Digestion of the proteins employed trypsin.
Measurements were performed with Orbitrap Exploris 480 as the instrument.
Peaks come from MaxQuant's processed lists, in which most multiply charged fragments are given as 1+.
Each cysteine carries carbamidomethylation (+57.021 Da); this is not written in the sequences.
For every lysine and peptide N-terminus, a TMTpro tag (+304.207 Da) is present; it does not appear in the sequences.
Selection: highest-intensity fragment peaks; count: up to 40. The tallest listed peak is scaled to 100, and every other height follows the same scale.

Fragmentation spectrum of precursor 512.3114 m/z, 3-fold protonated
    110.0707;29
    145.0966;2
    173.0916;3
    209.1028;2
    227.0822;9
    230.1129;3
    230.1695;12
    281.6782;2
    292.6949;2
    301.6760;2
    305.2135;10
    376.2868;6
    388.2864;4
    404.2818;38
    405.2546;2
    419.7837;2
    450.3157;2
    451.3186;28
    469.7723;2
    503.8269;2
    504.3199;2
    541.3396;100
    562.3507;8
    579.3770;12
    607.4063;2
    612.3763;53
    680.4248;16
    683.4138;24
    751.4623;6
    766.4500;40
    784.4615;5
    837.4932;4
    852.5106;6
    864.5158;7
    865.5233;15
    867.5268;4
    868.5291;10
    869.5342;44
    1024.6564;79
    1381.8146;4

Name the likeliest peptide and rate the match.
* VHAATATQK (high)

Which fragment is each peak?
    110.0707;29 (imm(H))
    145.0966;2 (int. AT-CO)
    173.0916;3 (int. AT)
    209.1028;2 (int. HA)
    227.0822;9 (?)
    230.1129;3 (int. TQ)
    230.1695;12 (?)
    281.6782;2 (y2-NH3++)
    292.6949;2 (?)
    301.6760;2 (?)
    305.2135;10 (intact tag)
    376.2868;6 (a1)
    388.2864;4 (?)
    404.2818;38 (b1)
    405.2546;2 (?)
    419.7837;2 (?)
    450.3157;2 (?)
    451.3186;28 (y1)
    469.7723;2 (b7-H2O++)
    503.8269;2 (?)
    504.3199;2 (?)
    541.3396;100 (b2)
    562.3507;8 (y2-NH3)
    579.3770;12 (y2)
    607.4063;2 (?)
    612.3763;53 (b3)
    680.4248;16 (y3)
    683.4138;24 (b4)
    751.4623;6 (y4)
    766.4500;40 (b5-H2O)
    784.4615;5 (b5)
    837.4932;4 (b6-H2O)
    852.5106;6 (y5)
    864.5158;7 (?)
    865.5233;15 (?)
    867.5268;4 (?)
    868.5291;10 (?)
    869.5342;44 (?)
    1024.6564;79 (?)
    1381.8146;4 (?)

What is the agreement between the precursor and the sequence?
The calculated m/z equals 512.3114; accordingly, the error equals 0.0 ppm.

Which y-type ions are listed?
y1, y2, y3, y4 and y5.

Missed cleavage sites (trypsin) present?
Zero.